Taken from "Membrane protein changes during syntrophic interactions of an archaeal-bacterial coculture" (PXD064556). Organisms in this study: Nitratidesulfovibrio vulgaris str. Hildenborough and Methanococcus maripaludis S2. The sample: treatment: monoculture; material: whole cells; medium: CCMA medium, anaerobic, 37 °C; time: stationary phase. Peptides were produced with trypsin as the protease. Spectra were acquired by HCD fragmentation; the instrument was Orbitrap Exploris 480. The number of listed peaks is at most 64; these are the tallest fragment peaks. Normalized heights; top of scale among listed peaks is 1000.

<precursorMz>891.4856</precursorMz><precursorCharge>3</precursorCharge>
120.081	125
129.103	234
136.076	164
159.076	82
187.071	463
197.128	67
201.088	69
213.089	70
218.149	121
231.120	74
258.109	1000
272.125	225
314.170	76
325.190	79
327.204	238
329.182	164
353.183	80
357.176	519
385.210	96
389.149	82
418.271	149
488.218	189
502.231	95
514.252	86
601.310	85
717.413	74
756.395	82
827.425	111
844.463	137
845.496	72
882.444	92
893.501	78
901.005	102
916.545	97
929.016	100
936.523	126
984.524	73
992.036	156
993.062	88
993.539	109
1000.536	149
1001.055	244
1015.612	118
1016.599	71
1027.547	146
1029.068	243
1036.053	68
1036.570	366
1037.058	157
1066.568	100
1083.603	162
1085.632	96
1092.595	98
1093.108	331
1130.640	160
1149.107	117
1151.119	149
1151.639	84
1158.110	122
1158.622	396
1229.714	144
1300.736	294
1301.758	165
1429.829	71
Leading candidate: DAAVM[+15.9949]LAEALEEIAVDVAKEAVSLAK [90%]
Modifications: oxidation on M5
Elemental formula: C116H198N28O41S
Error: +13.4 ppm
Explained intensity: 43%
Bonds covered: 10 of 25
From protein: Archaeal histone B (HMmB, Q6LXK3)
Precursor neutral mass: 2671.435 Da
Stretches of unproven order: D1-A2, M5-I13, A18-K19, E20-L24, A25-K26
Peak identities:
- 129.103: y(1)-H2O
- 159.076: a(2)
- 187.071: b(2)
- 218.149: y(2)
- 258.109: b(3)
- 272.125: int AEA
- 314.170: int LAE
- 329.182: a(4)
- 357.176: b(4)
- 385.210: int LAEA
- 717.413: y(7)
- 916.545: y(9)
- 984.524: y(19)-NH3(2+)
- 1015.612: y(10)
- 1130.640: y(11)
- 1158.622: y(22)(2+)
- 1229.714: y(12)
- 1300.736: y(13)